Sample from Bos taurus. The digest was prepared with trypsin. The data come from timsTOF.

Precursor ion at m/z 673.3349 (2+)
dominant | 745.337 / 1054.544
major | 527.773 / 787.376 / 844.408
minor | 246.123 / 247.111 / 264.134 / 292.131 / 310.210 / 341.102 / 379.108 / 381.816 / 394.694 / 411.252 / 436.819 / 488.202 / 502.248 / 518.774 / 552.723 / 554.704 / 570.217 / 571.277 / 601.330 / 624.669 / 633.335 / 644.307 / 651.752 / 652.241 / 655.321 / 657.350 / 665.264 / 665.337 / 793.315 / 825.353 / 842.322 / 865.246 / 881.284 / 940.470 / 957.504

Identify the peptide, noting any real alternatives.
QYPLVTPNEER
P(correct): 0.99

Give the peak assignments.
264.134 [a2], 292.131 [b2], 310.210 [internal-PLV], 518.774 [y9-H2O 2+], 527.773 [y9 2+], 601.330 [b5], 644.307 [y5], 745.337 [y6], 844.408 [y7], 940.470 [y8-NH3], 957.504 [y8], 1054.544 [y9]

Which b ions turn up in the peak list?
b2 and b5.

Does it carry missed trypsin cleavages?
No missed cleavages.

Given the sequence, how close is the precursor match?
That is an error of -9.0 ppm, since the calculated m/z is 673.3410.